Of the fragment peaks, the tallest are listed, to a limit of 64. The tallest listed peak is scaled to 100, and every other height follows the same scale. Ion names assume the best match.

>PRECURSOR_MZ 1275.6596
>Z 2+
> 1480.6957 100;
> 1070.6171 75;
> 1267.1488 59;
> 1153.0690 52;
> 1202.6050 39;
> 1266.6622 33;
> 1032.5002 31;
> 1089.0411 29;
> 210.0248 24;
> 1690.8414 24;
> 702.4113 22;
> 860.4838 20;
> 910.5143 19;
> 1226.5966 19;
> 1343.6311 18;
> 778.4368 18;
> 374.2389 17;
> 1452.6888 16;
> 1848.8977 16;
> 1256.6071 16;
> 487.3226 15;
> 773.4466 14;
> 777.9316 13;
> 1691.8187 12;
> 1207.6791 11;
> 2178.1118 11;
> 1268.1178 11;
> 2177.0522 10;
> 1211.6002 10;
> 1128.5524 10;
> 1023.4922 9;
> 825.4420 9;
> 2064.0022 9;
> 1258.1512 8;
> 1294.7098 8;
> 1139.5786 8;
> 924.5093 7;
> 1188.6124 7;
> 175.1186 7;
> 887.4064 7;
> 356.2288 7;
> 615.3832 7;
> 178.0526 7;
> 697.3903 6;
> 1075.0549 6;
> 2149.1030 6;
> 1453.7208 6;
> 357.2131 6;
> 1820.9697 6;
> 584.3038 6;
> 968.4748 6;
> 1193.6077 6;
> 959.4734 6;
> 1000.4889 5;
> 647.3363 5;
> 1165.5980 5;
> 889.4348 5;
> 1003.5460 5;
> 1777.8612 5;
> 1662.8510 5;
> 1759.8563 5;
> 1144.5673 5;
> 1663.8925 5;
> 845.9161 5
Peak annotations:
356.2288	y3-H2O
357.2131	y3-NH3
374.2389	y3
487.3226	y4
584.3038	int(PLSASQ)
615.3832	y5
702.4113	y6
773.4466	y7
845.9161	b15++
860.4838	y8
887.4064	b8
889.4348	b16++
910.5143	y16++
959.4734	b18-H2O++
968.4748	b18++
1000.4889	b9
1003.5460	y18++
1023.4922	b19-H2O++
1032.5002	b19++
1070.6171	y10
1089.0411	b20++
1128.5524	b10
1144.5673	b21-NH3++
1153.0690	b21++
1193.6077	b22-H2O++
1202.6050	b22++
1207.6791	y11
1256.6071	b11
1266.6622	p-H2O++
1267.1488	p-NH3++
1294.7098	y12
1343.6311	b12
1452.6888	a13
1480.6957	b13
1662.8510	a15
1663.8925	y15
1690.8414	b15
1691.8187	b15 isotope
1759.8563	b16-H2O
1777.8612	b16
1848.8977	b17
2064.0022	b19
2149.1030	a20
2177.0522	b20
Assignment: ALC[+57.0215]AEADRLQQSHPLSASQIQVK (0.99)
Precursor mass error: +1.0 ppm; Protein match: Spectrin alpha chain, non-erythrocytic 1 (Sptan1, P16546); Location: 313-335; Taxon: Mus musculus; Neutral mass: 2549.305 Da; Order not shown by the fragments: A1-E5, A6-D7, P14-L15

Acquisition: Organism of origin: Mus musculus. The mass spectrometer used for acquisition was Q Exactive Plus.